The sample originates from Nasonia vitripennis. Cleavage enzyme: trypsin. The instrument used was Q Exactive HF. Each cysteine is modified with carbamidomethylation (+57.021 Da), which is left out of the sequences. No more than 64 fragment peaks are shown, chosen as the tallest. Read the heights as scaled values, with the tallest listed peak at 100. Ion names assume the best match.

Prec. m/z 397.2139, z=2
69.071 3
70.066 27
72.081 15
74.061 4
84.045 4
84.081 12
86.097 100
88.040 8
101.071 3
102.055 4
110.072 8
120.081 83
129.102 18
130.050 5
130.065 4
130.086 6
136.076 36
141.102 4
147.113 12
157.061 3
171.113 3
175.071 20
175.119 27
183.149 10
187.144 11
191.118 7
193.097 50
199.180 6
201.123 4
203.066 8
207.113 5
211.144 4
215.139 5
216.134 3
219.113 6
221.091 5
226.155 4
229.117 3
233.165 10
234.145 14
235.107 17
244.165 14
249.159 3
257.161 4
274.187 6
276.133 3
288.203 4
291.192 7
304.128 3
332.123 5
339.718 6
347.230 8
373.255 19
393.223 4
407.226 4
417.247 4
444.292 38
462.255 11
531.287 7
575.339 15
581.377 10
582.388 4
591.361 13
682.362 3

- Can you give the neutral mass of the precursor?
  792.413 Da [(m/z − 1.00728) × 2].

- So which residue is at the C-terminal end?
  Arginine, written R.

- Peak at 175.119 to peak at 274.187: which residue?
  The gap amounts to 99.068; the matching residue is valine (V) at residue mass 99.068.

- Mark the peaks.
  72.081 -> imm V, 88.040 -> a1, 120.081 -> imm F, 175.071 -> a2, 175.119 -> y1, 203.066 -> b2, 257.161 -> y2-17, 274.187 -> y2, 332.123 -> b3-18, 373.255 -> y3, 417.247 -> int FAVV, 444.292 -> y4, 591.361 -> y5

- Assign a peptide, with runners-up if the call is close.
  DSFAVVR
How sure: 95%

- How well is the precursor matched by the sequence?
  Theoretical m/z = 397.2138, thus error = +0.3 ppm.